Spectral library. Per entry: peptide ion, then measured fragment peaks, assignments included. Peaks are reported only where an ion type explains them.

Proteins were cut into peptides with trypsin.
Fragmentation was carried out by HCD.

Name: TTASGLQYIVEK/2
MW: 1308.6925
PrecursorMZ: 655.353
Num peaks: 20
147.11 16 y1
159.08 42 internal-AS
175.11 58 a2
185.09 100 b2-H2O
203.10 51 b2
256.13 46 b3-H2O
258.14 28 y2-H2O
276.16 26 y2
299.17 12 internal-GLQ
375.22 44 y3
405.21 10 internal-LQY
462.24 10 internal-GLQY
488.31 22 y4
651.37 33 y5
762.41 12 y6-NH3
779.43 40 y6
892.51 11 y7
949.53 46 y8
1036.56 59 y9
1107.60 61 y10
How sure: confident, 99%